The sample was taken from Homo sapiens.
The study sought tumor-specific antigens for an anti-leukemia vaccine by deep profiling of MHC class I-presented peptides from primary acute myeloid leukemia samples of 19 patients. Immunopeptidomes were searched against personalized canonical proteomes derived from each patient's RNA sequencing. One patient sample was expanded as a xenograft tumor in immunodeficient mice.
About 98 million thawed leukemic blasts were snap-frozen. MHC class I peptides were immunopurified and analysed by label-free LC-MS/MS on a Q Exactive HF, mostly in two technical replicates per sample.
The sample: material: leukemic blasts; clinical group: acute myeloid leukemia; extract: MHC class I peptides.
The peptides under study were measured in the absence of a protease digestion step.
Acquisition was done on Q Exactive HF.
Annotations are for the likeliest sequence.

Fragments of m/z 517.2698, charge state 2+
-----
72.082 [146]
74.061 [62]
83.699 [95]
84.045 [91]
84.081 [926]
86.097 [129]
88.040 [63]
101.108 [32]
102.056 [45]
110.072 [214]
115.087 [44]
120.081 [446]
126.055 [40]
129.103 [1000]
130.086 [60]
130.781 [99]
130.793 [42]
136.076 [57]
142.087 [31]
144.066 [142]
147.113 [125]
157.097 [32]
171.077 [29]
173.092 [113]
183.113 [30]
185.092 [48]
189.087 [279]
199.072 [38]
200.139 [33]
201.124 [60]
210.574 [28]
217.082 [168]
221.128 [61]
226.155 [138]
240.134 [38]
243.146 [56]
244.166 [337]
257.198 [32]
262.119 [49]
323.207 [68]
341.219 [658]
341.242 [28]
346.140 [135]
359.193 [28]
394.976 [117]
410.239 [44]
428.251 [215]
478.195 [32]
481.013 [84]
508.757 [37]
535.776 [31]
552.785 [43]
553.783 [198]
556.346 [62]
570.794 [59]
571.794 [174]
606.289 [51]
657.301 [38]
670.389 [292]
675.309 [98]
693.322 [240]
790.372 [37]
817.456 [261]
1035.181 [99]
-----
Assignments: y1 +K = 147.113, y2 +P = 244.166, y3 +P = 341.219, y4 +S = 428.251, y5 +K = 556.346, y6 +N = 670.389, y7 +F = 817.456, b2 +DT = 217.082, b4 +FN = 478.195, b5 +K = 606.289, b6 +S = 693.322, b7 +P = 790.372, y1-H2O = 129.103, y1-NH3 = 130.086, y2-H2O = 226.155, y3-H2O = 323.207, y4-H2O = 410.239, b2-H2O = 199.072, b3-H2O = 346.140, b6-H2O = 675.309, a1 = 88.040, a2 = 189.087, parent-NH3++ = 508.757, internal SP-CO = 157.097, internal SP = 185.092, internal NK = 243.146, internal FN = 262.119, immonium T = 74.061, immonium K-NH3 = 84.081, immonium K = 101.108, immonium F = 120.081
Top candidate: DTFNKSPPK
Probability correct: 99%
Mods: none
Elemental formula: C46H72N12O15
Calculated mass: 1032.5240 Da
Precursor error: +1.0 ppm
Share of listed intensity explained: 71%
Backbone bonds with an ion: 7 of 8
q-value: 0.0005
Species: Homo sapiens
Measured neutral mass: 1032.525 Da